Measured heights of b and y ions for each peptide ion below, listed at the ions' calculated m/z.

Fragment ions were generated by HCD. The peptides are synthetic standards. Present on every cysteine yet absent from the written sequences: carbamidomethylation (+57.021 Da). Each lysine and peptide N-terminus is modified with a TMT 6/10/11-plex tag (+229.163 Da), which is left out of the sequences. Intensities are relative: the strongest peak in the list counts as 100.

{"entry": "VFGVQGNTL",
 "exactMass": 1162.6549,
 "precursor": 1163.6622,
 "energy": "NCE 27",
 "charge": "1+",
 "Mz": [329.24, 347.19, 476.31, 532.27, 533.33, 631.34, 632.40, 688.36, 760.46, 817.48, 835.43, 931.52, 1032.57],
 "relInt": [46, 1, 47, 9, 35, 2, 100, 3, 89, 30, 30, 53, 48],
 "label": ["b1", "y3", "b2", "y5", "b3", "y6", "b4", "y7", "b5", "b6", "y8", "b7", "b8"]}

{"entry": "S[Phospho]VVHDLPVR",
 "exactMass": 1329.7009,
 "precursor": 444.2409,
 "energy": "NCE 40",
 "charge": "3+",
 "Mz": [175.12, 186.12, 274.19, 366.69, 368.71, 371.24, 397.17, 424.20, 480.74, 484.32, 496.24, 595.31, 599.35, 736.41, 835.48],
 "relInt": [56, 3, 6, 14, 34, 76, 23, 30, 2, 100, 4, 29, 66, 12, 1],
 "label": ["y1", "y3^2", "y2", "b4^2", "y6^2", "y3", "b1", "b5^2", "b6^2", "y4", "b2", "b3", "y5", "y6", "y7"]}

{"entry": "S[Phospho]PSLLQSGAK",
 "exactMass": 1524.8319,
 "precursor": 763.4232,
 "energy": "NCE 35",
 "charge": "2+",
 "Mz": [376.28, 397.17, 447.31, 504.33, 565.34, 591.37, 694.34, 719.42, 807.42, 832.51, 935.48, 945.59, 1032.63, 1129.68],
 "relInt": [67, 100, 14, 35, 4, 61, 3, 44, 8, 37, 4, 12, 7, 70],
 "label": ["y1", "b1", "y2", "y3", "y9^2", "y4", "b4", "y5", "b5", "y6", "b6", "y7", "y8", "y9"]}

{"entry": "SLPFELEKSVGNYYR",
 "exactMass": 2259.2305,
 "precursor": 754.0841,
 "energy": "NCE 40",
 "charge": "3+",
 "Mz": [175.12, 317.20, 338.18, 430.29, 501.25, 527.34, 608.34, 672.31, 672.86, 674.41, 701.92, 729.40, 745.44, 771.38, 793.92, 794.97, 803.45, 823.48, 858.41, 867.46, 880.50, 915.98, 962.04, 972.53, 1043.57, 1045.58, 1215.67, 1344.71, 1457.80, 1586.84, 1733.91, 1830.96],
 "relInt": [48, 100, 7, 76, 7, 3, 14, 16, 4, 15, 9, 13, 10, 9, 5, 4, 26, 4, 20, 6, 14, 31, 3, 6, 8, 11, 7, 6, 4, 3, 2, 3],
 "label": ["y1", "b1", "y2", "b2", "y3", "b3", "y8^2", "y5", "y9^2", "b4", "b8^2", "y10^2", "b9^2", "y6", "y11^2", "b10^2", "b5", "b11^2", "y7", "y12^2", "b12^2", "y13^2", "b13^2", "y14^2", "b14^2", "b7", "y8", "y9", "y10", "y11", "y12", "y13"]}